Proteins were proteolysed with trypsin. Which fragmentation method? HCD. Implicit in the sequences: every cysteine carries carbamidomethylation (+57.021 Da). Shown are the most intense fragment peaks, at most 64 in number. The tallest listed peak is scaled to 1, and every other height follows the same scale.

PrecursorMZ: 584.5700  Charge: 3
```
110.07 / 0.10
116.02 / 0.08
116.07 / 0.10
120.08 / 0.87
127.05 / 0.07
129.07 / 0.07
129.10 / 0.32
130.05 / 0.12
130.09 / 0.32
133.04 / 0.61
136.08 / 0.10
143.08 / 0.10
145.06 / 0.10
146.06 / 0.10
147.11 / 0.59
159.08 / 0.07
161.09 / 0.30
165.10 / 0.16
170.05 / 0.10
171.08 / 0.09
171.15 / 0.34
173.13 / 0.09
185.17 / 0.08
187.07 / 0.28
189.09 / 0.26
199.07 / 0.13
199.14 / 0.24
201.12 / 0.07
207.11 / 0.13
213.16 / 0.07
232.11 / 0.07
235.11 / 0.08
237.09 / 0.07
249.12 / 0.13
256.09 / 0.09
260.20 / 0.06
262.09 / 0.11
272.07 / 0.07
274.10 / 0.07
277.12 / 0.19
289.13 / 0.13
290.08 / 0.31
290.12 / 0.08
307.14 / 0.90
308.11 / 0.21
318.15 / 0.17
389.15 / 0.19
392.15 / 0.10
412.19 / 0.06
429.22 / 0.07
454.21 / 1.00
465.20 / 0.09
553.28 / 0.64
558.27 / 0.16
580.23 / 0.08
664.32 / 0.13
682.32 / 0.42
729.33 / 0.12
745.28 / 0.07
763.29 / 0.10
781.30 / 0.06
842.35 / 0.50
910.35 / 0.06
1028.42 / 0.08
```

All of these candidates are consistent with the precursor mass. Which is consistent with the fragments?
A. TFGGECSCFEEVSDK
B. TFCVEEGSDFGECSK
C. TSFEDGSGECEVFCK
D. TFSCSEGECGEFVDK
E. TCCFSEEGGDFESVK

(C)

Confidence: high
Annotation: [(454.21, "y3"), (307.14, "y2"), (120.08, "Imm-F"), (553.28, "y4"), (133.04, "Imm-C(cam)"), (147.11, "y1"), (842.35, "y6"), (682.32, "y5"), (130.09, "y1-17"), (129.10, "y1-18"), (290.08, "int(EC)"), (161.09, "a2"), (187.07, "int(GE)"), (189.09, "b2"), (308.11, "int(FC)"), (389.15, "int(CEV)"), (277.12, "int(FE)"), (318.15, "b3-18"), (249.12, "int(FE-28)"), (664.32, "y5-18"), (289.13, "y2-18"), (207.11, "int(SF-28)"), (262.09, "int(EC-28)"), (763.29, "b8-18"), (392.15, "int(FED)"), (145.06, "int(GS)"), (465.20, "b4"), (256.09, "int(SGE-18)"), (171.08, "b2-18"), (235.11, "int(SF)"), (290.12, "y2-17"), (580.23, "b5"), (1028.42, "y8"), (127.05, "int(GS-18)"), (159.08, "int(GE-28)"), (272.07, "int(EC-18)"), (274.10, "int(SGE)"), (781.30, "b8")]